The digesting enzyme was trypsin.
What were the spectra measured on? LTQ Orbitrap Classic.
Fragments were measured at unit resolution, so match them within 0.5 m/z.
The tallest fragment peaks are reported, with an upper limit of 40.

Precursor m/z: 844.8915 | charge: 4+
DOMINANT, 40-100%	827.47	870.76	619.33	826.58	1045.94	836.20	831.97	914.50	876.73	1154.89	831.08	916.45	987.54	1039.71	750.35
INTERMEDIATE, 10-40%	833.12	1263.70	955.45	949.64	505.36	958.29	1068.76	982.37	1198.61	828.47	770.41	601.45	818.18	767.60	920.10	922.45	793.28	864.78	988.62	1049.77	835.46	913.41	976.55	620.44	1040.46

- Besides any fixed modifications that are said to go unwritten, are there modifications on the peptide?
  None to report.

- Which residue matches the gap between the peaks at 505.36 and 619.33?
  A residue mass of 114.04, that of asparagine (N), matches the observed gap of 113.97.

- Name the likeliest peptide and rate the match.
  LEGDVVTDAKDEFDQYSKPAVSMTMNSDGAR
Match confidence: firm

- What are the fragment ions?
  y5+ 505.36; y6+ 619.33; y6+ M+1 620.44; y7+ 750.35; b21+++ 770.41; y22+++ 826.58; b15++ 831.97; b24+++ 876.73; y26+++ 955.45; b26+++ 958.29; y9+ 982.37; b27+++ 987.54; y29+++ 1045.94; b21++ 1154.89; b23++ 1263.70

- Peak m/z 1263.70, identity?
  The signal at m/z 1263.70 is annotated b23++: the first 23 residues (LEGDVVTDAKDEFDQYSKPAVSM), charge 2+.

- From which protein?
  Multifunctional fusion protein (secDF, A0AAW4Z9P4), residues 398 to 428 (other genes whose proteins hold it: 1).